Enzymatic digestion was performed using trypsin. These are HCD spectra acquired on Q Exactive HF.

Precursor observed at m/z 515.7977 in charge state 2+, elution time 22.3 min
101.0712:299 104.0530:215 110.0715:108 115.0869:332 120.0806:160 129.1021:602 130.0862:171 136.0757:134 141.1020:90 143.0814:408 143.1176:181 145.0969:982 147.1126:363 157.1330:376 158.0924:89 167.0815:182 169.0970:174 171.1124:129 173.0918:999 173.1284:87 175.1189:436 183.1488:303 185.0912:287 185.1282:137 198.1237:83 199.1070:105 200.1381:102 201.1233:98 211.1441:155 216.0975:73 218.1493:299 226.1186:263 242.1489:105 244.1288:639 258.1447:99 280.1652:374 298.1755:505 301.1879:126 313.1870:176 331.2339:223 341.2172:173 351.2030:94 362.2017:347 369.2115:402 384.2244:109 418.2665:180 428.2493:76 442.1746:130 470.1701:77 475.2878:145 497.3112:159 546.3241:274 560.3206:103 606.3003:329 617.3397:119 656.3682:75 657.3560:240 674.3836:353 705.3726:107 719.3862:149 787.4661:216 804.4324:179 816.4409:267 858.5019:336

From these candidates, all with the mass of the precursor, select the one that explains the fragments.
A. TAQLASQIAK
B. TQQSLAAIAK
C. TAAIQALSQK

C - TAAIQALSQK. Matched fragment ions of the b and y series: 6 for A, 3 for B and 9 for C.

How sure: 0.99
Identified fragments: 147.1126 -> y1 | 362.2017 -> y3 | 475.2878 -> y4 | 546.3241 -> y5 | 674.3836 -> y6 | 787.4661 -> y7 | 858.5019 -> y8 | 173.0918 -> b2 | 244.1288 -> b3 | 129.1021 -> y1-H2O | 130.0862 -> y1-NH3 | 258.1447 -> y2-NH3 | 656.3682 -> y6-H2O | 657.3560 -> y6-NH3 | 226.1186 -> b3-H2O | 145.0969 -> a2 | 313.1870 -> internal-AIQ | 384.2244 -> internal-AAIQ | 101.0712 -> Q immonium